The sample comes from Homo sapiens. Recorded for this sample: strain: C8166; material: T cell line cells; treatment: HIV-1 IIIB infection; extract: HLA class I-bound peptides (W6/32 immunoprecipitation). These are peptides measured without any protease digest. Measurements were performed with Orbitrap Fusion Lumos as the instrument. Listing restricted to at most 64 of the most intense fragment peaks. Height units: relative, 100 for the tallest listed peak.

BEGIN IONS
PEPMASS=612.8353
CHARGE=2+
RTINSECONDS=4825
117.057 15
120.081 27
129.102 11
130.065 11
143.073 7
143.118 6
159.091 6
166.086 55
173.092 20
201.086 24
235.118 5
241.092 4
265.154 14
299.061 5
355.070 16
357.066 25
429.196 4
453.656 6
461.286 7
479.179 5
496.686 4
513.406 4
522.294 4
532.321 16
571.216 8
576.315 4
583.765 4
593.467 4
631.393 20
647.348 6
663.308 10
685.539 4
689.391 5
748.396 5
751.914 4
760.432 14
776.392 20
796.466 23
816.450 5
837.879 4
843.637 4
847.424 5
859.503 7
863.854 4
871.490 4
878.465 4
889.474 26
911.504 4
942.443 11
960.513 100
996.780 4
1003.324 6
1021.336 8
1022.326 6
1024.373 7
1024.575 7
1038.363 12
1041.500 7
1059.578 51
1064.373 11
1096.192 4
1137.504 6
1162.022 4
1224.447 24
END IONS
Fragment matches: 960.513 is b(9), 166.086 is y(1), 1059.578 is b(10), 120.081 is imm F, 889.474 is b(8), 201.086 is b(2), 796.466 is y(7), 173.092 is a(2), 631.393 is internal PHILAV, 776.392 is b(7), 532.321 is internal PHILA, 265.154 is y(2), 663.308 is b(6), 461.286 is internal PHIL, 1024.575 is y(9), 748.396 is a(7), 235.118 is internal PH, 429.196 is b(4), 911.504 is y(8)
Proposed peptides:
* AELDPHILAVF, 0.99
Mods: none; Calculated mass: 1223.6550 Da; Mass error: +0.8 ppm; Matched intensity: 57%; Bonds covered: 8 of 10; Protein's organism: Homo sapiens; Residues whose order the peaks leave open: A1-E2, P5-H6